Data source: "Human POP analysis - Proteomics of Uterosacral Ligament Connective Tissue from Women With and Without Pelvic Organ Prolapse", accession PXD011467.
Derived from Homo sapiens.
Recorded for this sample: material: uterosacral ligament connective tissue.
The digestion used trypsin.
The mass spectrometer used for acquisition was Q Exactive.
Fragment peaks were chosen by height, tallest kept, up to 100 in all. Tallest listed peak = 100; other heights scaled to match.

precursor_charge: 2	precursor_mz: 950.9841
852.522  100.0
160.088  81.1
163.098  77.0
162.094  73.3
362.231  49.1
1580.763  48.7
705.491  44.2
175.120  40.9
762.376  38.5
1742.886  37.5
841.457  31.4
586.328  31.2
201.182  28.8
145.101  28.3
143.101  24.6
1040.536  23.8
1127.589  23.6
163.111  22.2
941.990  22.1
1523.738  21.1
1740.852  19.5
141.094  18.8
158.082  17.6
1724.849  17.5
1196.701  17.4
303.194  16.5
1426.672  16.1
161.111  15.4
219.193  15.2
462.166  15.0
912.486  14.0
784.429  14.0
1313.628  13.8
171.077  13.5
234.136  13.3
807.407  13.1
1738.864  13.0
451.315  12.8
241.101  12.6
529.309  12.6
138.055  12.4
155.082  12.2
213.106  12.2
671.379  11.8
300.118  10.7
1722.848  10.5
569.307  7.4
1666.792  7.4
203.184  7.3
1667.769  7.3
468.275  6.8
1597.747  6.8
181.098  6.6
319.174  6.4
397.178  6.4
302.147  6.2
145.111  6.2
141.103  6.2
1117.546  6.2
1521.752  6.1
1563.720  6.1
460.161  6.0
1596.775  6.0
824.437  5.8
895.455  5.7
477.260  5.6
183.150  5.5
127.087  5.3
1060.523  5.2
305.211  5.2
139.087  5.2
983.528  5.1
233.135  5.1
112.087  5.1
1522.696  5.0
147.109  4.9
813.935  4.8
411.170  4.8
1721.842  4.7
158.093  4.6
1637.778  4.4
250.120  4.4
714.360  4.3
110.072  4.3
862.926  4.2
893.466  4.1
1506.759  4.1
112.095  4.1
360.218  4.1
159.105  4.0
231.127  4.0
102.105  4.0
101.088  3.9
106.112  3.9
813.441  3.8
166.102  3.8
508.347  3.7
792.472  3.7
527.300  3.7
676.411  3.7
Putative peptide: [iTRAQ8plex]-GP[Oxidation]P[Oxidation]GESGAAGPTGPIGSR (likely)
Observed mass: 1899.954 Da
Peak identities: imm. R-NH3 (112.09) | y1-NH3 (158.09) | y1 (175.12) | internal-P[Oxidation]GE (300.12) | y3-NH3 (302.15) | tag ion (305.21) | y3 (319.17) | b1 (362.23) | y5 (529.31) | y6-NH3 (569.31) | y6 (586.33) | y8 (784.43) | y9-NH3 (824.44) | y9 (841.46) | y10-NH3 (895.46) | y10 (912.49) | prec-H2O²⁺ (941.99) | y11 (983.53) | y12 (1040.54) | b9 (1060.52) | b10 (1117.55) | y13 (1127.59) | y15 (1313.63) | y16 (1426.67) | y17-H2O (1521.75) | y17-NH3 (1522.70)